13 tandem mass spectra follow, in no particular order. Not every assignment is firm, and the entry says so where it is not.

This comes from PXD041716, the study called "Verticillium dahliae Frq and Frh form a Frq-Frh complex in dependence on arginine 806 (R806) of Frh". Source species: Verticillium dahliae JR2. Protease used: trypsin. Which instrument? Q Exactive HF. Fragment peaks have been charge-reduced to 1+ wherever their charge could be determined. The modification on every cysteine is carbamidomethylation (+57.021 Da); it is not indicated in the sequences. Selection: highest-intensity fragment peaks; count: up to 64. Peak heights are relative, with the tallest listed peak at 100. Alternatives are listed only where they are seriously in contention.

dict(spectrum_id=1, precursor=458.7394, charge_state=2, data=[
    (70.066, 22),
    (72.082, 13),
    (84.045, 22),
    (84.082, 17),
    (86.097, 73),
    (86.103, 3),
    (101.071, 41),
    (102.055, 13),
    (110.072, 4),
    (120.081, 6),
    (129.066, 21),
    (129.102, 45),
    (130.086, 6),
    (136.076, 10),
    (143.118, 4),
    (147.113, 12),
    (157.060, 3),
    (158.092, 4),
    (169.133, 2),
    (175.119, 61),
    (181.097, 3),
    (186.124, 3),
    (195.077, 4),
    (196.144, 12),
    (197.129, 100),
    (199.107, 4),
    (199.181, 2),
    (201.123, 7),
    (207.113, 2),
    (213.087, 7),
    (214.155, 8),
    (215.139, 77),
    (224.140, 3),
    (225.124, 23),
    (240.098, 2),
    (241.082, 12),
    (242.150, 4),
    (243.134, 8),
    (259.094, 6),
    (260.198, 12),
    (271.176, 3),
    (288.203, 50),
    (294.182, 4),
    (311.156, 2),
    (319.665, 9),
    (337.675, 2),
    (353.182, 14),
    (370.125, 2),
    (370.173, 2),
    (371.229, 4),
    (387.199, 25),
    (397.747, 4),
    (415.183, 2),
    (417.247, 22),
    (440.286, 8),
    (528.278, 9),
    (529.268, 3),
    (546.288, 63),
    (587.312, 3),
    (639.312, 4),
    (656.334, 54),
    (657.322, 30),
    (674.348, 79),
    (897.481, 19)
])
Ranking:
- EIQEELR: 95%
Annotation: y5 at 674.348, a2 at 215.139, immonium L/I at 86.097, y4 at 546.288, y1 at 175.119, y5-H2O at 656.334, y2 at 288.203, immonium Q at 101.071, y5-NH3 at 657.322, b2-H2O at 225.124, immonium E-H2O at 84.045, y3 at 417.247, b3-H2O at 353.182, a1 at 102.055, int(EE-H2O) at 241.082, y4-H2O at 528.278, b2 at 243.134, int(IQ-CO) at 214.155, int(EE) at 259.094, int(IQ) at 242.150, y1-NH3 at 158.092, y2-NH3 at 271.176, y4-NH3 at 529.268, y5++ at 337.675

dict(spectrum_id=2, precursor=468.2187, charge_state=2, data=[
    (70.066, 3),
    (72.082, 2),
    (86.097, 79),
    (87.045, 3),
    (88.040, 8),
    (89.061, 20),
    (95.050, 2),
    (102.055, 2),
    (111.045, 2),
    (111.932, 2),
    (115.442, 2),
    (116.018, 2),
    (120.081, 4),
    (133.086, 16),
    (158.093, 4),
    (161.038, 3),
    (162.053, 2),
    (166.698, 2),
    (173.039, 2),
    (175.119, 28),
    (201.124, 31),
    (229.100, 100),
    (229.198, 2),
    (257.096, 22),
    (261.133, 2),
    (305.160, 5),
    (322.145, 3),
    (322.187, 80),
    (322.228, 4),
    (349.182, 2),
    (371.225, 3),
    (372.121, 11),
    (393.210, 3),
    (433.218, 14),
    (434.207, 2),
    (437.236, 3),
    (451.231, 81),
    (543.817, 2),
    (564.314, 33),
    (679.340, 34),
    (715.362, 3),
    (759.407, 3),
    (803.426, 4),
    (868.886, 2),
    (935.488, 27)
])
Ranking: unknown

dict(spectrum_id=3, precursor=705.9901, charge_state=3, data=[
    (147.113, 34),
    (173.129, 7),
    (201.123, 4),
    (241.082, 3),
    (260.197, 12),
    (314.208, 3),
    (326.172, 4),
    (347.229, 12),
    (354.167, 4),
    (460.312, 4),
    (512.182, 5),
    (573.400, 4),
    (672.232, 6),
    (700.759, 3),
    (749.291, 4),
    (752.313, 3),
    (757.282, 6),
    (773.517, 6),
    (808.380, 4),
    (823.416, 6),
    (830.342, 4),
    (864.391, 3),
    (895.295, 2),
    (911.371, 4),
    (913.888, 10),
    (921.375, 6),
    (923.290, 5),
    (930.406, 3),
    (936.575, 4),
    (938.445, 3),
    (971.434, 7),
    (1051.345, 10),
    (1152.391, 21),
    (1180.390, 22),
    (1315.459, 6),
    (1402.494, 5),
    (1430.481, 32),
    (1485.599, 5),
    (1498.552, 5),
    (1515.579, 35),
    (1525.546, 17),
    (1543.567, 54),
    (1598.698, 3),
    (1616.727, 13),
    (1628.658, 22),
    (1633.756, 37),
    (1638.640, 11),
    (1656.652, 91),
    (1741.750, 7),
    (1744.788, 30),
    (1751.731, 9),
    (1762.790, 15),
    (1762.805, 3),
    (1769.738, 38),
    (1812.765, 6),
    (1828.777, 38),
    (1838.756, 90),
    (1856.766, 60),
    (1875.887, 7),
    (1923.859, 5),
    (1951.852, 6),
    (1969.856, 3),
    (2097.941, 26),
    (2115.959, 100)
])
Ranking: unidentified

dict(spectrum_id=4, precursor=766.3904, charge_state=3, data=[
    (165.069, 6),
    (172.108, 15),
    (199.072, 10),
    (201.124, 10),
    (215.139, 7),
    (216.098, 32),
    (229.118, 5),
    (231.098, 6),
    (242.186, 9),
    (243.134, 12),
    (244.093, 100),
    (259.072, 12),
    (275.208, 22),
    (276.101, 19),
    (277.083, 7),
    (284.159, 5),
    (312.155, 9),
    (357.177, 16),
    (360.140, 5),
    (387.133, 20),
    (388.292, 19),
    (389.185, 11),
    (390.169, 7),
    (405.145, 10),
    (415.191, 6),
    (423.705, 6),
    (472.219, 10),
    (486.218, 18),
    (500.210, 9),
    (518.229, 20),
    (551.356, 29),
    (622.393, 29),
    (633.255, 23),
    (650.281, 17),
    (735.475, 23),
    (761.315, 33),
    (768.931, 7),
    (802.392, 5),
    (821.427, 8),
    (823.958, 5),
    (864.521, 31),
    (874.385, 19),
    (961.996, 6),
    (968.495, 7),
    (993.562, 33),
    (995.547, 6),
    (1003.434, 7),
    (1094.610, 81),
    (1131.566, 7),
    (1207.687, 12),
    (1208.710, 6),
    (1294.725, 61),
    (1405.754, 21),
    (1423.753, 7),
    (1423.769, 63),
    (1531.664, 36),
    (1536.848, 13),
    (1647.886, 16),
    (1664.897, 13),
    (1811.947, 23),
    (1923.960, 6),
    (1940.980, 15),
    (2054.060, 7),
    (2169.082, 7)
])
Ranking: unknown

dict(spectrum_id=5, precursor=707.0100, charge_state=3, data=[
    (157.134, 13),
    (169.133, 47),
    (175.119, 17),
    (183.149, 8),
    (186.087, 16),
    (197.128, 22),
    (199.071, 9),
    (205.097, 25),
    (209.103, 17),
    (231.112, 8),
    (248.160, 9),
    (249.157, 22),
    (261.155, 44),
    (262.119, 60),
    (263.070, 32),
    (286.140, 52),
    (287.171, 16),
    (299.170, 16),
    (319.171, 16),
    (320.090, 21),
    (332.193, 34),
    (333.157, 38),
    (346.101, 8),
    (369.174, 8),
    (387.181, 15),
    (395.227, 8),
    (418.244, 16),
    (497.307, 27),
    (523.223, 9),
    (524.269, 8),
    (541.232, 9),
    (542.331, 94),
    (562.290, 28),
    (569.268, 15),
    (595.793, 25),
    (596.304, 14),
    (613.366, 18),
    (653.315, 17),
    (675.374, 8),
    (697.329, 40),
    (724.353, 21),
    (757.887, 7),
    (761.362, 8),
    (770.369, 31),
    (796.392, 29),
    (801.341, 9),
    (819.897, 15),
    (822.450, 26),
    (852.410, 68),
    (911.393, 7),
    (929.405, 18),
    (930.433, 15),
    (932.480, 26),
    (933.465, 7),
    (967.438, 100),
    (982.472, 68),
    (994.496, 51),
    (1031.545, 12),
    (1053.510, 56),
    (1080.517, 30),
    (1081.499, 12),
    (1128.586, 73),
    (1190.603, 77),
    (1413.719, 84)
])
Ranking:
- QTHSSPYQPVGDFLSNVSR: 90%
Annotation: y11 at 1190.603, b5-H2O++ at 262.119, y9 at 994.496, b14-H2O++ at 770.369, y5 at 562.290, y7 at 822.450, b8 at 929.405, y1 at 175.119, b5-H2O at 523.223, b7 at 801.341, b5 at 541.232, y6 at 675.374, b8-H2O at 911.393

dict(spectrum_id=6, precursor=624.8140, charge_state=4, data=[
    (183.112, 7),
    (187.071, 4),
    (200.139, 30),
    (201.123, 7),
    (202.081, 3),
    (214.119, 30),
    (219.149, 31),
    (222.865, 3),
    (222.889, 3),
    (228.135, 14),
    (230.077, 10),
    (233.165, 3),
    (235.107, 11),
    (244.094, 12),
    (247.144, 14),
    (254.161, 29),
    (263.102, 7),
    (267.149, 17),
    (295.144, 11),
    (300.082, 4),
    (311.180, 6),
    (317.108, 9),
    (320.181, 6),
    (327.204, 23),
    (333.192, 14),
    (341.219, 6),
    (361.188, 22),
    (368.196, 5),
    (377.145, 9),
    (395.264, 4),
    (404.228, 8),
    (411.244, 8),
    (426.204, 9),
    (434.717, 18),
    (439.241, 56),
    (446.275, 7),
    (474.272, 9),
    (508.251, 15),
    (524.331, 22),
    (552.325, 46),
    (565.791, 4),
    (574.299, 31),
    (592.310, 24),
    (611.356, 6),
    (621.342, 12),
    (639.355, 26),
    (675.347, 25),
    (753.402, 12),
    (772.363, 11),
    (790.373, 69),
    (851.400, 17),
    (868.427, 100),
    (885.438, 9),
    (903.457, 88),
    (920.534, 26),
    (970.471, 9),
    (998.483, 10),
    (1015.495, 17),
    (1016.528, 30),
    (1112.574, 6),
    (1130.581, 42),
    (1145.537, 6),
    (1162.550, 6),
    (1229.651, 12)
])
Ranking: no peptide assigned

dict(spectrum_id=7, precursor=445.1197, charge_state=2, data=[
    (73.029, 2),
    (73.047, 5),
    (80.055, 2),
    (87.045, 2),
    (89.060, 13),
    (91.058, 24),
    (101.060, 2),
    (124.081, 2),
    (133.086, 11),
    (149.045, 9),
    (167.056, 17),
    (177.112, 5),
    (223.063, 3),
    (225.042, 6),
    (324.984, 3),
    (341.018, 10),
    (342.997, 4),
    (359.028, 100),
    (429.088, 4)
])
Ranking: none found

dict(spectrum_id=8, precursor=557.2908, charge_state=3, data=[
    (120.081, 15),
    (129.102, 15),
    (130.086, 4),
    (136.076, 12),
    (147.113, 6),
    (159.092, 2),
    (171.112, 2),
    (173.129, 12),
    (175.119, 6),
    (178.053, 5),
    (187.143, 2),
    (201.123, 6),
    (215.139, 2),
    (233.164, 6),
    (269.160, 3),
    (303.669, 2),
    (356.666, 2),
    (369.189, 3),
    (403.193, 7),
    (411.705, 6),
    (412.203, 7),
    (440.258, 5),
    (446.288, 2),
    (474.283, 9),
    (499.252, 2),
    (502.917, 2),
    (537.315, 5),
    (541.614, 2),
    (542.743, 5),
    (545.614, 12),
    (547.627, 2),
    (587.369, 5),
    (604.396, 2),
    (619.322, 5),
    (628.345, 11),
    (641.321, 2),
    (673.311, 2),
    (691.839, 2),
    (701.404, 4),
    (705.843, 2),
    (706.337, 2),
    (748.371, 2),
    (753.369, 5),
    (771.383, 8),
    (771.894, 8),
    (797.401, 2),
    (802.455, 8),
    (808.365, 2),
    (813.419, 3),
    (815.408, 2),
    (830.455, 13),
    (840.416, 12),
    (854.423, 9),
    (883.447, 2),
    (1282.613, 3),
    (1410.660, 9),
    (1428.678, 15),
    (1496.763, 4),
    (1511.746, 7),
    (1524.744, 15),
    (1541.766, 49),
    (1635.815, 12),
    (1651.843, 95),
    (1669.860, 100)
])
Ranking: no peptide assigned

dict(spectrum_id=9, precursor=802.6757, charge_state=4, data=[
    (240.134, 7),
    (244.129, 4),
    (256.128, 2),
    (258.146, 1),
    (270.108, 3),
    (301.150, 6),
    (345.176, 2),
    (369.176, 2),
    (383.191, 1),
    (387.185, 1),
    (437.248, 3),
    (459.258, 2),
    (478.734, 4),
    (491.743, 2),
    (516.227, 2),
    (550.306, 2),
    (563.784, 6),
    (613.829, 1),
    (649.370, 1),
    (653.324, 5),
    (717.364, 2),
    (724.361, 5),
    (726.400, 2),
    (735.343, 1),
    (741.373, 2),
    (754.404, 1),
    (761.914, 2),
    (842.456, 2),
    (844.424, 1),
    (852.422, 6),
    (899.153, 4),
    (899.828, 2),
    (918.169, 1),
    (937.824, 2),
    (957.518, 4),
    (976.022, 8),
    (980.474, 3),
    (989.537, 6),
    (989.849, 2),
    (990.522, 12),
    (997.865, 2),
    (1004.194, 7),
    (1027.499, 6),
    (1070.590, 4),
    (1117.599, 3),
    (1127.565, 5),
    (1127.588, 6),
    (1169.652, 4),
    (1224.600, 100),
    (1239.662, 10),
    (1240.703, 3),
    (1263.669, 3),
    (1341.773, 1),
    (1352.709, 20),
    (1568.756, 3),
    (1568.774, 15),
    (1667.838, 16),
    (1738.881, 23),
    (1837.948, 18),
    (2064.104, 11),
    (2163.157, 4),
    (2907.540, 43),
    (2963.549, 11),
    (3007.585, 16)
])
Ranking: not identified

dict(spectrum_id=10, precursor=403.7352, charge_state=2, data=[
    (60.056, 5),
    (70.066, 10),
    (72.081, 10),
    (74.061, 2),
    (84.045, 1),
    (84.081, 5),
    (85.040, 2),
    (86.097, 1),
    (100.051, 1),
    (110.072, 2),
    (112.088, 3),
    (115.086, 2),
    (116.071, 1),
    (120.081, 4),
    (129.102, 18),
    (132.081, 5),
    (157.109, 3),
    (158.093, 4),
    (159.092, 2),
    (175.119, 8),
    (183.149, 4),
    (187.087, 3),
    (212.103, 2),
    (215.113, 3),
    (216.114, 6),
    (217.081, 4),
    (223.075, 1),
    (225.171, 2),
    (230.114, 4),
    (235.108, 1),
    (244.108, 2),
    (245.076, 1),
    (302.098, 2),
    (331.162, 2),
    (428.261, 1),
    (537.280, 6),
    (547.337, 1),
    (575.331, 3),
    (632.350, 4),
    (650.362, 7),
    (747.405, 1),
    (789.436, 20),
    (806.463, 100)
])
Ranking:
- RLGTFGR: 90%
Annotation: precursor at 806.463, y1 at 175.119, y6 at 650.362, y5 at 537.280, immonium F at 120.081, b6 at 632.350, y1-NH3 at 158.093, immonium R-NH3 at 112.088, b5 at 575.331, y2-NH3 at 215.113, y1-H2O at 157.109, immonium T at 74.061, b4 at 428.261, a5 at 547.337, immonium L/I at 86.097

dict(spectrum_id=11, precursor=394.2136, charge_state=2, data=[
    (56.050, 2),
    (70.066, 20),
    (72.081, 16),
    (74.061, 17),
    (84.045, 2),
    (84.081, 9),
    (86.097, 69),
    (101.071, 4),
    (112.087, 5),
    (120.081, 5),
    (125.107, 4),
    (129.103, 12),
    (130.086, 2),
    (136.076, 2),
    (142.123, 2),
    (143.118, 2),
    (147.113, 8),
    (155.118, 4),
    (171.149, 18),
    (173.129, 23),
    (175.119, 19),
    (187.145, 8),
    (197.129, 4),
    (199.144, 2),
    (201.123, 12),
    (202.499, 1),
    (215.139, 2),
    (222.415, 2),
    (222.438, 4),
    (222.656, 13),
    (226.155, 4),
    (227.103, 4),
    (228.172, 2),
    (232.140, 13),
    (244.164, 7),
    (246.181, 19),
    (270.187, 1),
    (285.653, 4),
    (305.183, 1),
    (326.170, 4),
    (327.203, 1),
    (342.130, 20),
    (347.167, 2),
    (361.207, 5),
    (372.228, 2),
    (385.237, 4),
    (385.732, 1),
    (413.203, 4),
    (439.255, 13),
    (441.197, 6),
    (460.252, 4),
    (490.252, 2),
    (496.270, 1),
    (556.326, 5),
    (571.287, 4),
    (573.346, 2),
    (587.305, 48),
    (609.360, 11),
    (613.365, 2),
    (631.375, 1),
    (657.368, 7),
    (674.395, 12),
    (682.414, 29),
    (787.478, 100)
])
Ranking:
- LSPEDVK: 80%
Annotation: immonium L/I at 86.097, y5 at 587.305, a2 at 173.129, int(PED) at 342.130, immonium P at 70.066, y2 at 246.181, immonium V at 72.081, y1-H2O at 129.103, b2 at 201.123, immonium K-NH3 at 84.081, y1 at 147.113, int(PEDV) at 441.197, y3 at 361.207, y1-NH3 at 130.086, immonium E-H2O at 84.045, y4 at 490.252, y2-H2O at 228.172

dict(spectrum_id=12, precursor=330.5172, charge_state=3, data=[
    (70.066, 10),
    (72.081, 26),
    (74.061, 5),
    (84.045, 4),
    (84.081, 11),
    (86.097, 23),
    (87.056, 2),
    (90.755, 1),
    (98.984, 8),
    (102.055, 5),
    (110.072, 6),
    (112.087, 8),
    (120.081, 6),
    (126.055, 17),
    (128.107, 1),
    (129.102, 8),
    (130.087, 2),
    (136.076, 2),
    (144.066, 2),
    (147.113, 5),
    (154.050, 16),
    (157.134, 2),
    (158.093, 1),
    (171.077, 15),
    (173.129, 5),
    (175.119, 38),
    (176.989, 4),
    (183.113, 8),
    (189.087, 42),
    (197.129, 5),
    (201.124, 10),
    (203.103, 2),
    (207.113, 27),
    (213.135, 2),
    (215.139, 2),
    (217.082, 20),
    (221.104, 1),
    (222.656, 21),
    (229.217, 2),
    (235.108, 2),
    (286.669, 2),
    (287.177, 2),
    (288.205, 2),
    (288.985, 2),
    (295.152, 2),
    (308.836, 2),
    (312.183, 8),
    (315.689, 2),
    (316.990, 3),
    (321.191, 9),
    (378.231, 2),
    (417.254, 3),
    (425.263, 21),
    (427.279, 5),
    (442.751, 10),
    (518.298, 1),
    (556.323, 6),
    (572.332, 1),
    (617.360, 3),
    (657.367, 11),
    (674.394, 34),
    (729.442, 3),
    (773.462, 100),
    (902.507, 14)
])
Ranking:
- SEVTELRR: 95%
Annotation: y6 at 773.462, a2 at 189.087, y1 at 175.119, y5 at 674.394, immonium V at 72.081, immonium L/I at 86.097, y3++ at 222.656, b2 at 217.082, y7 at 902.507, y5-NH3 at 657.367, int(VT) at 201.124, y7-H2O++ at 442.751, immonium R-NH3 at 112.087, int(VT-H2O) at 183.113, y4-NH3 at 556.323, y3-NH3 at 427.279, immonium E at 102.055, int(VT-CO) at 173.129, immonium T at 74.061, immonium E-H2O at 84.045, y4++ at 287.177, y6-H2O++ at 378.231, y1-NH3 at 158.093

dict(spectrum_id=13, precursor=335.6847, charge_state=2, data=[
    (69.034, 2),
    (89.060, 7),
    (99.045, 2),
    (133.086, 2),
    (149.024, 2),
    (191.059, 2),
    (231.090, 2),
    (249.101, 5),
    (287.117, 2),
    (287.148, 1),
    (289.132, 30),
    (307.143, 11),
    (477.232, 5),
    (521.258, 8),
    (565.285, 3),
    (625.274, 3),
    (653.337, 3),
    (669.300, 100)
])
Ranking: unidentified